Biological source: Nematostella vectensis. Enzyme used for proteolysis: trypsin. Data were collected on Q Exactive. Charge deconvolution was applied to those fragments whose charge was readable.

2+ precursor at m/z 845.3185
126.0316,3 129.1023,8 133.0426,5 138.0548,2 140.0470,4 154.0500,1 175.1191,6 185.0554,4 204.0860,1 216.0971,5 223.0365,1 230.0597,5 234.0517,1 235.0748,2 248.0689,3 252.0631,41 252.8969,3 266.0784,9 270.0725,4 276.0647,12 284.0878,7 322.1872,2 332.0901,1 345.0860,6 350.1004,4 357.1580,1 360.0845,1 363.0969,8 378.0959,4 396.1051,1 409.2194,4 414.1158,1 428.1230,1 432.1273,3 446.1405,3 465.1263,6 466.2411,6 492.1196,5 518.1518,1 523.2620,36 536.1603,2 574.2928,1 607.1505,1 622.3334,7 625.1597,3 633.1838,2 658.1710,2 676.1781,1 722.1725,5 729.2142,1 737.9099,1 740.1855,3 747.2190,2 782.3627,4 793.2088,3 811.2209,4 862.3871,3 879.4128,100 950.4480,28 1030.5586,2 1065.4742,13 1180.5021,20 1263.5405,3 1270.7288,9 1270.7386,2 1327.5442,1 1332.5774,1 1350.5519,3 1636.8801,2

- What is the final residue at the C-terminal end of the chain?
  Arginine, i.e. R.

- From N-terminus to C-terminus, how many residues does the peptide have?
  It contains 15 residues.

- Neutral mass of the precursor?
  The m/z less the proton mass (1.00728), all multiplied by 2, is 1688.622 Da.

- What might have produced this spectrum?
  C(cam)DSM(ox)DDAPC(cam)VGGSFR
How sure: near certain, 99%

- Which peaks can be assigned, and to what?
  y8 879.4128
y5 523.2620
y9 950.4480
y11 1180.5021
y10 1065.4742
b2 276.0647
b3 363.0969
y6 622.3334
internal DSM(ox)D 465.1263
y4 466.2411
b3-H2O 345.0860
y1 175.1191
a1 133.0426
b4-H2O 492.1196
b6-H2O 722.1725
b7 811.2209
internal M(ox)DD 378.0959
y7 782.3627
y3 409.2194
internal DSM(ox) 350.1004
a2 248.0689
b5 625.1597
b6 740.1855
y12-CH4SO 1263.5405
y8-NH3 862.3871
b7-H2O 793.2088
y2 322.1872
internal SM(ox) 235.0748
b5-H2O 607.1505
y12 1327.5442
internal PC(cam)V 357.1580
internal DSM(ox)-H2O 332.0901